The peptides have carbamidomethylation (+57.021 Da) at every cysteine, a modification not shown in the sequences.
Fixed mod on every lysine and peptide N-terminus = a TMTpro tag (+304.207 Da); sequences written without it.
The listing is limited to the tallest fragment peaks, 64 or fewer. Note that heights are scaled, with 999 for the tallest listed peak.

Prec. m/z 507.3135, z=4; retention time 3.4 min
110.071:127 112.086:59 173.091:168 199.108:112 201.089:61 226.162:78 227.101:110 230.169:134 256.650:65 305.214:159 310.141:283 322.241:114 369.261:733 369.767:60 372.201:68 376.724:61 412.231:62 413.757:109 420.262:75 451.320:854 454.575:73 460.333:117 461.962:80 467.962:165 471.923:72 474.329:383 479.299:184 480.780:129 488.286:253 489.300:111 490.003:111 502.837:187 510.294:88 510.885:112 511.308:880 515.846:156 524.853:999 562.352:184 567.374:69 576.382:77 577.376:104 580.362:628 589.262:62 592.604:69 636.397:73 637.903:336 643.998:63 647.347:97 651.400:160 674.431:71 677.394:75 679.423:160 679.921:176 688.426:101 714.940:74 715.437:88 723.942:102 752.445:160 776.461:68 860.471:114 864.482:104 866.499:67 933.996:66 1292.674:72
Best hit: KPITPETAEK, almost certain
Modifications: only the fixed ones | Molecular formula: C73[13C]21H159N15[15N]6O26 | Calculated mass: 2025.2292 Da | Error: -2.1 ppm | Bond coverage: 7 of 9 | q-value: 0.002 | Order taken from the database: P2-I3, P5-E6
Fragment matches: {"173.091": "internal TA", "199.108": "internal TP", "201.089": "internal AE", "226.162": "y1(2+)", "227.101": "internal PE", "305.214": "whole tag", "369.261": "b1(2+)", "376.724": "y4(2+)", "451.320": "y1", "474.329": "b3(2+)", "515.846": "b4-H2O(2+)", "524.853": "b4(2+)", "562.352": "y2-H2O", "580.362": "y2", "637.903": "b6(2+)", "651.400": "y3", "679.423": "b7-H2O(2+)", "679.921": "b7-NH3(2+)", "688.426": "b7(2+)", "714.940": "b8-H2O(2+)", "715.437": "b8-NH3(2+)", "723.942": "b8(2+)", "752.445": "y4"}

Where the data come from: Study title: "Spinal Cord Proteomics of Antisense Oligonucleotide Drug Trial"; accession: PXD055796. The sample is from Homo sapiens. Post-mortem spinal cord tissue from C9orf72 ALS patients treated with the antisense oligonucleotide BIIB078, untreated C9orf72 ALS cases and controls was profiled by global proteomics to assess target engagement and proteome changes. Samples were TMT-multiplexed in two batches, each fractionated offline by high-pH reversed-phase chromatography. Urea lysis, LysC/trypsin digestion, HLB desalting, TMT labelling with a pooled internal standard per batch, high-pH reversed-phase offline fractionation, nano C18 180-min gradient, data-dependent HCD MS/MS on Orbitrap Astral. Sample conditions: run type: fraction series; material: spinal cord tissue; extract: high-pH reversed-phase peptide fraction; fraction: 06. The sample was digested using trypsin. MS instrument: Orbitrap Astral | fragmentation: HCD.